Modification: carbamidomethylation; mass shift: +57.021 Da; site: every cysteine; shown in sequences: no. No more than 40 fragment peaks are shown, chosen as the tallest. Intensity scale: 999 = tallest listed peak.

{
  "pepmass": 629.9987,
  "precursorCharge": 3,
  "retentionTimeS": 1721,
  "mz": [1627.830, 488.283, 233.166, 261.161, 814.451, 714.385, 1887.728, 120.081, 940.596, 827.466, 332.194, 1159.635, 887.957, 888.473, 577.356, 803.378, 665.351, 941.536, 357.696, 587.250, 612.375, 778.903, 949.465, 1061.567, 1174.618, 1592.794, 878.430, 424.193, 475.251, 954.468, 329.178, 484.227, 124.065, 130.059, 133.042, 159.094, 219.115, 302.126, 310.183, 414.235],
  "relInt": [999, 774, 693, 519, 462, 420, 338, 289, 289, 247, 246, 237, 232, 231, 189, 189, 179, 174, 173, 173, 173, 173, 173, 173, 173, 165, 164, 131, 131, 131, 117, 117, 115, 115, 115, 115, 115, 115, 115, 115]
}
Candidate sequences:
- IFAYTNHTILPEALER (very likely)
Mods: none; Formula: C87H134N22O25; Share of listed intensity explained: 53%; Bond coverage: 6 of 15; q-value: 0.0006; Observed mass: 1886.974 Da
Identified fragments: 488.283: y4; 714.385: y6; 357.696: y6 2+; 827.466: y7; 414.235: y7 2+; 778.903: y13 2+; 1627.830: y14; 887.957: y15 2+; 261.161: b2; 332.194: b3; 1174.618: b10; 233.166: a2; 219.115: int FA; 120.081: imm F

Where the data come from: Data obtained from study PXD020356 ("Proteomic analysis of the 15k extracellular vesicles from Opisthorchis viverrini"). Organism(s): Opisthorchis viverrini. Sample details: material: extracellular vesicles pelleting at 15,000 g (microvesicles); extract: EV cargo (luminal) proteins. For digestion, trypsin was used. Mass spectrometer: TripleTOF 6600.